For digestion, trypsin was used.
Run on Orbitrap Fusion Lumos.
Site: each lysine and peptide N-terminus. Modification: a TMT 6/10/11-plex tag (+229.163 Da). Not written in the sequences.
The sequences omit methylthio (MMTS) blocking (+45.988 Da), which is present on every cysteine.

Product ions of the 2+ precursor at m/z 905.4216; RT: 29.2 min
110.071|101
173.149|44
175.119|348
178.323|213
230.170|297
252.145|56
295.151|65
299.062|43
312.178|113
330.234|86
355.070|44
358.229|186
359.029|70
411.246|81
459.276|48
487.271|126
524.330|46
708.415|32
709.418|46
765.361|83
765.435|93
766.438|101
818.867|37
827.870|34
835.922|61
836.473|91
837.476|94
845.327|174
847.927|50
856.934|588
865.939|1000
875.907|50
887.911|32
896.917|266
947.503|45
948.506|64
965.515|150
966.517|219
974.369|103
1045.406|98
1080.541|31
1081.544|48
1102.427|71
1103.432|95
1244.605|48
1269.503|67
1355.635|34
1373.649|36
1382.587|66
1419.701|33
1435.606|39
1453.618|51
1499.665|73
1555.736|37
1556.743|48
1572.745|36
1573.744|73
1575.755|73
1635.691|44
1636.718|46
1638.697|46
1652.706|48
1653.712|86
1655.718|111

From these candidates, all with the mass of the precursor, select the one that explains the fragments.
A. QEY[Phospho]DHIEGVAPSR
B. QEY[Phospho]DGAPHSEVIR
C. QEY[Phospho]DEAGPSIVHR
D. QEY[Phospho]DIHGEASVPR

C. Matched b and y ions stand at 6 for A, 6 for B, 15 for C and 6 for D.

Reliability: 99%
Explained peaks:
y1	175.119
y2	312.178
y3	411.246
y4	524.330
y6	708.415
y7	765.435
y8	836.473
y9	965.515
y10	1080.541
b1	358.229
b2	487.271
b4	845.327
b5	974.369
b6	1045.406
b7	1102.427
y2-17	295.151
y9-18	947.503
a1	330.234
a2	459.276
H immonium	110.071
whole tag	230.170
y8 M+1	837.476
b7 M+1	1103.432